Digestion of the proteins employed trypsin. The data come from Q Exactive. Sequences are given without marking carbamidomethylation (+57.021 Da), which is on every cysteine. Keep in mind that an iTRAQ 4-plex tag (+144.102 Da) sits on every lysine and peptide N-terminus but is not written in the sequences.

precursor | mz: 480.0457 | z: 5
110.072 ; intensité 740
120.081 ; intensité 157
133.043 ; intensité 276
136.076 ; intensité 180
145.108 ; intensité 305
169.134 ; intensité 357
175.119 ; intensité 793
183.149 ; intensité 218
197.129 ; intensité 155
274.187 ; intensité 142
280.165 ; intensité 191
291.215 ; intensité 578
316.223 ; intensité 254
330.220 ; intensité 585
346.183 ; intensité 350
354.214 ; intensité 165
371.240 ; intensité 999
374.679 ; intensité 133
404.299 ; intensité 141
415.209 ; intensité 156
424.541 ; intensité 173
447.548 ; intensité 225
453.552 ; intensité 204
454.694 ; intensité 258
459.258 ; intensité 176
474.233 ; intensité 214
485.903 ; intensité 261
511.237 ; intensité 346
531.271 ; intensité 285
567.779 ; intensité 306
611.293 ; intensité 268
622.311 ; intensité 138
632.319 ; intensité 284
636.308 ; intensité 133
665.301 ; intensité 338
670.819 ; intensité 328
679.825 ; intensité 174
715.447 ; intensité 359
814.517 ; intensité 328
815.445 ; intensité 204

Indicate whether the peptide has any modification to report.
No, none.

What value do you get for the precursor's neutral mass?
2395.192 Da. Working: subtract the proton mass 1.00728 from the m/z, then multiply by 5.

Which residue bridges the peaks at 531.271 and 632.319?
The spacing of 101.048 matches threonine (T), whose residue mass is 101.048.

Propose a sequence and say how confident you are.
EAEHHCLLHSPIPVTCPVR (99%)

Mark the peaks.
y1 +R (175.119); y2 +V (274.187); y3 +P (371.240); y4 +C (531.271); y5 +T (632.319); y12(3+) (459.258); b3 +EAE (474.233); b4 +H (611.293); b5(2+) +H (374.679); b6(2+) +C (454.694); b7(2+) +L (511.237); b8(2+) +L (567.779); b9(2+) +H (636.308); b9(3+) (424.541); b10(2+) +S (679.825); b10(3+) (453.552); b11(3+) +P (485.903); y3-NH3 (354.214); b10-H2O(2+) (670.819); int PV-CO (169.134); int PV (197.129); imm(H) (110.072); imm(C(cam)) (133.043); intact tag (145.108)